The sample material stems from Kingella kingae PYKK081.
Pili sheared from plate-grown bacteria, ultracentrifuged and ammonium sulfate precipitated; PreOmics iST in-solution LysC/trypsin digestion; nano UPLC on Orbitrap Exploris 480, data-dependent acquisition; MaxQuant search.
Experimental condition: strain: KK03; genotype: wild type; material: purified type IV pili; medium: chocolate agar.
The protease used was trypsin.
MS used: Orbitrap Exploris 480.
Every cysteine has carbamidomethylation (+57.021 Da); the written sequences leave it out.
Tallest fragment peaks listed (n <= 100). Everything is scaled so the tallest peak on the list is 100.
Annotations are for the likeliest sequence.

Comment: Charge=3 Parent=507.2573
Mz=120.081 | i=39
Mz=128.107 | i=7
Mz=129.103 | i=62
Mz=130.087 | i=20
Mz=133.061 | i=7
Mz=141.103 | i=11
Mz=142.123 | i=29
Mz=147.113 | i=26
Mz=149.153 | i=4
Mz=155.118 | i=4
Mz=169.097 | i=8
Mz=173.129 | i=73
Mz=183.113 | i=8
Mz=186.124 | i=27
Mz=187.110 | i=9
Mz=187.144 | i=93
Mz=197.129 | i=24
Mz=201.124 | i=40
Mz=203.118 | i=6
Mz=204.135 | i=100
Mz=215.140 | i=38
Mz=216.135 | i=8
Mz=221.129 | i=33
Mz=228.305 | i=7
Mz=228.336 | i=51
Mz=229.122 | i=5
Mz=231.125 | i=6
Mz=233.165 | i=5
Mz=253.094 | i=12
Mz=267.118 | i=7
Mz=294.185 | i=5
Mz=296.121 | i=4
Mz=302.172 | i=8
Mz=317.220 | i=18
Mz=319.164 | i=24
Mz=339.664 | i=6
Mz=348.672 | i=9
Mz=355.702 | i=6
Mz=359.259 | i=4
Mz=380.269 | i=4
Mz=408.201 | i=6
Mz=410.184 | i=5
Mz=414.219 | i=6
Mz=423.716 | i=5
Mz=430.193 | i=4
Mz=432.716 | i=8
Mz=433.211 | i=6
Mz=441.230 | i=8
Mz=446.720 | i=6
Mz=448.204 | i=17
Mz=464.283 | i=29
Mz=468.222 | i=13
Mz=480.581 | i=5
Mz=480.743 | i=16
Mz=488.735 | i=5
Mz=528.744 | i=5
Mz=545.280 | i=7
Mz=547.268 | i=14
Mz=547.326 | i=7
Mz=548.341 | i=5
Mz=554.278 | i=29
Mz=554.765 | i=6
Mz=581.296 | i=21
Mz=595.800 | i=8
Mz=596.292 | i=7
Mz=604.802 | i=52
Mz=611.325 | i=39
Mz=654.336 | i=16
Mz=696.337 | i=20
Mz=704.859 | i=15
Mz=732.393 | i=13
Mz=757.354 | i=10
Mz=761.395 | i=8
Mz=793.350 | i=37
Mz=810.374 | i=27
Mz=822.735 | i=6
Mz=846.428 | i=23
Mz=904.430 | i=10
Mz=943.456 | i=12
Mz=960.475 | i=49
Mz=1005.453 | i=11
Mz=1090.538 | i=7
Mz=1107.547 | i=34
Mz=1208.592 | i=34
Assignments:
m/z 147.113: y1 +K
m/z 204.135: y2 +G
m/z 317.220: y3 +I
m/z 464.283: y4 +F
m/z 611.325: y5 +M[+15.9949]
m/z 355.702: y6²⁺ +V
m/z 216.135: b2 +SK
m/z 468.222: b4 +HD
m/z 696.337: b6 +LD
m/z 348.672: b6²⁺
m/z 810.374: b7 +N
m/z 528.744: b9²⁺ +VM[+15.9949]
m/z 129.103: y1-H2O
m/z 130.087: y1-NH3
m/z 186.124: y2-H2O
m/z 187.110: y2-NH3
m/z 547.326: y5-CH4SO
m/z 339.664: b6-H2O²⁺
m/z 793.350: b7-NH3
m/z 120.081: imm. F
First choice: SKHDLDNVM[+15.9949]FIGK
Confidence: 99%
Molecular formula: C66H106N18O21S
Monoisotopic mass: 1518.7501 Da
Error: +0.0 ppm
Intensity explained: 33%
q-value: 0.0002
Neutral mass: 1518.750 Da
Order taken from the database: S1-K2, H3-D4, L5-D6